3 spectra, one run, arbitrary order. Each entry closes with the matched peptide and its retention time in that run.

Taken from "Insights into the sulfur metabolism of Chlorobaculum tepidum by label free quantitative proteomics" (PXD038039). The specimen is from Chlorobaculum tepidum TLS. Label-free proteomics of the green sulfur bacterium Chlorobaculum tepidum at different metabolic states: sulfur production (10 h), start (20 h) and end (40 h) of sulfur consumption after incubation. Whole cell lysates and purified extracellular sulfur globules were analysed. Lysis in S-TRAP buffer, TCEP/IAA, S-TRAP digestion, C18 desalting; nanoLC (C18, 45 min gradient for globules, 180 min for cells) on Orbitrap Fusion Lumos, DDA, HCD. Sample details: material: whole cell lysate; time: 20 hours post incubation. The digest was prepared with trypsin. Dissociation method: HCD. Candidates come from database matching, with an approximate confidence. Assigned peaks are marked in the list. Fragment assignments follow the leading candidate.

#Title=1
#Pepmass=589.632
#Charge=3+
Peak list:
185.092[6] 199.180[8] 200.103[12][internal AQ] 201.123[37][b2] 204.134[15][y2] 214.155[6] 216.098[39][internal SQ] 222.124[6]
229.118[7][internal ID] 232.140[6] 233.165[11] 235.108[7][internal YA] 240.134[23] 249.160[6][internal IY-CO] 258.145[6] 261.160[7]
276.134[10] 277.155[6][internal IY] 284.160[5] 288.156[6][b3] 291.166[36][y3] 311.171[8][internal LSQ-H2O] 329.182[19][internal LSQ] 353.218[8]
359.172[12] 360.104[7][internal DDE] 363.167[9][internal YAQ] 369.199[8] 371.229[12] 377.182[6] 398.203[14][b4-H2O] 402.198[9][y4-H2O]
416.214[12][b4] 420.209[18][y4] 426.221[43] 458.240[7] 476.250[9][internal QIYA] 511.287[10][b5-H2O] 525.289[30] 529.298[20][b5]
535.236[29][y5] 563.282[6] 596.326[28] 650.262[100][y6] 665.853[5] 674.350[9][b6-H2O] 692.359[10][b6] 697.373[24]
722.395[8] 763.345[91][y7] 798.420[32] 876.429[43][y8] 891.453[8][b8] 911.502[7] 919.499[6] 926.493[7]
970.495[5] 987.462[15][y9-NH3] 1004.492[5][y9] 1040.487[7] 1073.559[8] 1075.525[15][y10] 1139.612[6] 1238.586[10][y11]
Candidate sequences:
1) SLSQIYAQLIDDESGK [very high, 99%]
Likely co-fragmented peptide: EKLFGGGDALKVDLITTAVGHGR, 4+, precursor 589.33. Ions: y2 at 232.140; b2 at 258.145; y3 at 369.199; b3 at 371.229; y4 at 426.221; y5 at 525.289; y6 at 596.326; y7 at 697.373; y8 at 798.420; y9 at 911.502; y11 at 1139.612
tR = 152.3 min

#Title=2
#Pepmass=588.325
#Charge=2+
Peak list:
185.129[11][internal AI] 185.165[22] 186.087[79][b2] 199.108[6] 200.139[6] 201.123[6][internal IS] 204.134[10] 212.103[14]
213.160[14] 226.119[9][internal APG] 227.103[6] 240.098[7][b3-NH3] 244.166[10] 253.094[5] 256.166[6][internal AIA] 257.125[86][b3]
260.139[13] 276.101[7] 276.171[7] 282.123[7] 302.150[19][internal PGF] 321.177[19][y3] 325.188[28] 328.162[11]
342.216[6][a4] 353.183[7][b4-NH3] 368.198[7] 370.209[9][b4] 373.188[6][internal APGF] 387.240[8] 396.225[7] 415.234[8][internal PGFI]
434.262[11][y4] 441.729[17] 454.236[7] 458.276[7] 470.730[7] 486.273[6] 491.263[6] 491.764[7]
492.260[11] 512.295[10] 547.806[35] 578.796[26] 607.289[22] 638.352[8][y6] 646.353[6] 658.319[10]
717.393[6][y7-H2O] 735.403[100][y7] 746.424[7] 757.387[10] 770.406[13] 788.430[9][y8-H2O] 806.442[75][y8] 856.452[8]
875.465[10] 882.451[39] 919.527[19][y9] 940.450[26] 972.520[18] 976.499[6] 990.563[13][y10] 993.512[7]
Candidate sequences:
1) ANAIAPGFISSK [very high, 99%]
tR = 93.5 min

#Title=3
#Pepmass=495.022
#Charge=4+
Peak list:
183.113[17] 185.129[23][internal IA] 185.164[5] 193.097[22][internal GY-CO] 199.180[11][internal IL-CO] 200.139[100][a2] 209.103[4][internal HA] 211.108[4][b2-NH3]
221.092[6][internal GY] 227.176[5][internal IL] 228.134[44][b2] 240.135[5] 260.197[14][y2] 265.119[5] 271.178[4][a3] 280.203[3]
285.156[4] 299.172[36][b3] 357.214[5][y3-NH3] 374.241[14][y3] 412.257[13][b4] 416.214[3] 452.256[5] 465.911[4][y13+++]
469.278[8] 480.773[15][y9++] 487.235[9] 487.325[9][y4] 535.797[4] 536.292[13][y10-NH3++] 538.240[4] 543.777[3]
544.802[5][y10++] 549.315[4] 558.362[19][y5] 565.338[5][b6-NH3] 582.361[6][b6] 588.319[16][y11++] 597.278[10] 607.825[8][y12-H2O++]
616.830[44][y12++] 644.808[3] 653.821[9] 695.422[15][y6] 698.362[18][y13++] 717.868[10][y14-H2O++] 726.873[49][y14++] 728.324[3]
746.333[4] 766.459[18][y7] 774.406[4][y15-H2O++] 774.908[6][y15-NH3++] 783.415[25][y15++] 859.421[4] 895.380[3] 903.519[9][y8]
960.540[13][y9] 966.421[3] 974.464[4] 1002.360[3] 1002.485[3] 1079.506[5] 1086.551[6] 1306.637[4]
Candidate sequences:
1) NIAILGYGSQGHAHALNLK [very high, 99%]
tR = 126.1 min